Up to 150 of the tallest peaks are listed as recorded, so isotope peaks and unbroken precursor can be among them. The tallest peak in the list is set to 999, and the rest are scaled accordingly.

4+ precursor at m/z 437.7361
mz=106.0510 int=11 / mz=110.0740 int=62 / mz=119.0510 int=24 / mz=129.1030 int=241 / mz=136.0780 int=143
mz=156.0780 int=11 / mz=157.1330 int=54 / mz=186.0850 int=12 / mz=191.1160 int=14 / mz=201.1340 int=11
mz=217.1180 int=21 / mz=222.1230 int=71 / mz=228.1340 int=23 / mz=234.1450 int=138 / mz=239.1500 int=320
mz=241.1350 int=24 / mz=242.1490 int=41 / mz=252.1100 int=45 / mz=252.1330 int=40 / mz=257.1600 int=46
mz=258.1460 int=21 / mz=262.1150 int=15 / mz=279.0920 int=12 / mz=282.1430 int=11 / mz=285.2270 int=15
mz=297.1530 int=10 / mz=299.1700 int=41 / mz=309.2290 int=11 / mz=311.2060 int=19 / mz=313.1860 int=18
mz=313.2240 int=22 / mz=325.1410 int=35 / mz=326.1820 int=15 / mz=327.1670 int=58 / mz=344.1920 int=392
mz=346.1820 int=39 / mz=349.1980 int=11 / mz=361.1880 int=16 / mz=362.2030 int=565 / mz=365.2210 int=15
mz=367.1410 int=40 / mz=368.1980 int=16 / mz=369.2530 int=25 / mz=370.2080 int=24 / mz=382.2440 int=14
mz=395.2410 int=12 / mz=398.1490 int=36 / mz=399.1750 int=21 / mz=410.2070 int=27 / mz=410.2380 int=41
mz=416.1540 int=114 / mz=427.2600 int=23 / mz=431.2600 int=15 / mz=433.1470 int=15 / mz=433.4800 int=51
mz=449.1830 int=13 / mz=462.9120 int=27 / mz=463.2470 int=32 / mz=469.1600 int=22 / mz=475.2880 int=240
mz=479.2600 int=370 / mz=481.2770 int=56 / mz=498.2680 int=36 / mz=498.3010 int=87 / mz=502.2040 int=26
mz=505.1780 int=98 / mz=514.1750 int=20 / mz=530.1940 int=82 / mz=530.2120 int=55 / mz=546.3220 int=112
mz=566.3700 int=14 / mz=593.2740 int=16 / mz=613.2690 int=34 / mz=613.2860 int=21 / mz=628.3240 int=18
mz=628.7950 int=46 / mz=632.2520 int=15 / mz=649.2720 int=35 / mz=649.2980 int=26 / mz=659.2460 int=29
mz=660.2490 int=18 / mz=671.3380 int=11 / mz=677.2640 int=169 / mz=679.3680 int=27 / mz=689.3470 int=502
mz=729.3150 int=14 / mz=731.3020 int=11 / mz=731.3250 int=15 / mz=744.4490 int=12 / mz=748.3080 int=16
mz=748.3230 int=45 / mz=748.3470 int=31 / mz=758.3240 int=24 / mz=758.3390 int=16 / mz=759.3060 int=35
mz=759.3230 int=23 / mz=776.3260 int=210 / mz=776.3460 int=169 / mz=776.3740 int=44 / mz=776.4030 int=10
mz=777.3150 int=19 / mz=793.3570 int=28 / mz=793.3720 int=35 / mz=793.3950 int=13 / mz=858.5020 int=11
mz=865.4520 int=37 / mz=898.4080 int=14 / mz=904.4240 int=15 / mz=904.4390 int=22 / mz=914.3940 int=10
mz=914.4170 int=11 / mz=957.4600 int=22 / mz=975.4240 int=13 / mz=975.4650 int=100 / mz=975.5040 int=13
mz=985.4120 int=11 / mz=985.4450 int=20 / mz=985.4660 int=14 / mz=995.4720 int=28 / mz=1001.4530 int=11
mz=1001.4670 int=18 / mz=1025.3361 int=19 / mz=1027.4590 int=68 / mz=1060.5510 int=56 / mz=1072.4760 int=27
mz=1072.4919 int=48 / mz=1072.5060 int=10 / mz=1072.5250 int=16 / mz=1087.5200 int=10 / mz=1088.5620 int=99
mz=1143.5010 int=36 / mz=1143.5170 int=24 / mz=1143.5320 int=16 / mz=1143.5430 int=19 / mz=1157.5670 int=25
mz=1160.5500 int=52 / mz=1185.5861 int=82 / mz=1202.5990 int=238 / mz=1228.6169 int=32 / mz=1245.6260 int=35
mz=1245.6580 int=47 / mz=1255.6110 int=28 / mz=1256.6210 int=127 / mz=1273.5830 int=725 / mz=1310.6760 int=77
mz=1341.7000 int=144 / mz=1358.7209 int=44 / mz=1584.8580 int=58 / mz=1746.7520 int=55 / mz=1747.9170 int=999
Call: YDHNFVKAINAIQKS
Confidence: 99%
Could also be: none found
PTMs: none
Elemental formula: C79H122N22O23
Calculated monoisotopic mass: 1746.9053 Da
Precursor error: +5.7 ppm
Matched intensity: 47%
Bond coverage: 13 of 14
Order taken from the database: D2-H3
Identified fragments: 106.0510 (y1) | 110.0740 (Imm-H) | 136.0780 (Imm-Y) | 217.1180 (y2-NH3) | 234.1450 (y2) | 299.1700 (AIN internal) | 313.1860 (AIQ internal) | 313.2240 (KAI internal) | 344.1920 (y3-H2O) | 361.1880 (NFV internal) | 362.2030 (y3) | 370.2080 (AINA internal) | 398.1490 (b3-H2O) | 399.1750 (HNF internal) | 416.1540 (b3) | 433.4800 (p-NH3⁴⁺) | 462.9120 (b12³⁺) | 463.2470 (b12³⁺+i) | 475.2880 (y4) | 502.2040 (a4) | 530.1940 (b4) | 546.3220 (y5) | 628.3240 (b11-H2O²⁺) | 628.7950 (b11-NH3²⁺) | 649.2720 (a5) | 659.2460 (b5-H2O) | 660.2490 (b5-H2O+i) | 677.2640 (b5) | 748.3470 (a6) | 758.3240 (b6-H2O) | 759.3060 (b6-NH3) | 759.3230 (b6-H2O+i) | 776.3460 (b6) | 904.4390 (b7) | 957.4600 (b8-H2O) | 975.4650 (b8) | 1088.5620 (b9) | 1185.5861 (b10-NH3) | 1202.5990 (b10) | 1255.6110 (b11-H2O) | 1256.6210 (b11-NH3) | 1584.8580 (y14) | 1747.9170 (p)

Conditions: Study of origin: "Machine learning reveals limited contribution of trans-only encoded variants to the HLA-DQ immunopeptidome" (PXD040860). The sample originates from Homo sapiens. No protease digestion was performed before the peptides were measured. Spectrometer: TripleTOF 5600.